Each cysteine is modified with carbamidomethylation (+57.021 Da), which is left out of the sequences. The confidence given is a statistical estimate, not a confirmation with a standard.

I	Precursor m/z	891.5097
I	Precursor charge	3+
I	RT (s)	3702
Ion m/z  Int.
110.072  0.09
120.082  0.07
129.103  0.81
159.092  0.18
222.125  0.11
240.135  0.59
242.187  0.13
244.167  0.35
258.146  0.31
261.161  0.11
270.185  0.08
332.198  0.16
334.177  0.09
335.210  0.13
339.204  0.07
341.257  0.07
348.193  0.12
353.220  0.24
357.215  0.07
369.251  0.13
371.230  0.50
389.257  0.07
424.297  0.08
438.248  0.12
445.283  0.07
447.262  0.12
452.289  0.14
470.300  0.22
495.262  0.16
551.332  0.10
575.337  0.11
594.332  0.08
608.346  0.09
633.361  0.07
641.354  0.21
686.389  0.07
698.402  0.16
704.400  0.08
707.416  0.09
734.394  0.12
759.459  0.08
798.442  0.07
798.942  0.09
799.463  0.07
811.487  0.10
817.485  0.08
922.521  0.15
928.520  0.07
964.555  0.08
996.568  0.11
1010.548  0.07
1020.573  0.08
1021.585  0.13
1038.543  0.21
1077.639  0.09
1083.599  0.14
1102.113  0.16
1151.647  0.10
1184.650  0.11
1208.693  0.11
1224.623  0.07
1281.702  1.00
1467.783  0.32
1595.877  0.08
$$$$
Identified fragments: 244.17: y2 +PK; 438.25: y4 +GH; 551.33: y5 +L; 698.40: y6 +F; 811.49: y7 +L; 996.57: y9 +GQ; 1083.60: y10 +S; 1184.65: y11 +T; 1281.70: y12 +P; 641.35: y12(2+); 1467.78: y13 +W; 734.39: y13(2+); 1595.88: y14 +K; 798.44: y14(2+); 928.52: y16(2+) +FL; 1020.57: y18(2+) +AI; 1102.11: y19(2+) +Y; 1151.65: y20(2+) +V; 258.15: b2 +EK; 371.23: b3 +L; 470.30: b4 +V; 633.36: b5 +Y; 704.40: b6 +A; 817.49: b7 +I; 964.56: b8 +F; 1077.64: b9 +L; 129.10: y1-18; 922.52: y8-17; 240.14: b2-18; 353.22: b3-18; 452.29: b4-18; 686.39: b6-18; 242.19: KL internal; 261.16: IF internal; 332.20: AIF internal; 334.18: VYA internal; 341.26: KLV internal; 348.19: YAI internal; 389.26: FLK internal; 445.28: AIFL internal; 447.26: LVYA internal; 495.26: YAIF internal; 575.34: FLKW internal; 110.07: immonium H; 120.08: immonium F; 159.09: immonium W; 798.94: y14(2+) isotope
Peptide: EKLVYAIFLKWPTSGQLFLGHPK, probability 99%
Molecular formula: C131H198N30O30; Theoretical neutral mass: 2671.4890 Da; Intensity explained: 84%; Cleavages seen: 18 of 22; Source protein: Plasma alpha-L-fucosidase (FUCA2, Q9BTY2); Taxon: Homo sapiens; Residues whose order the peaks leave open: E1-K2, G15-Q16, G20-H21, P22-K23

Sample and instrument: Species of origin: Homo sapiens. Enzyme: trypsin. Peptide fragmentation: HCD.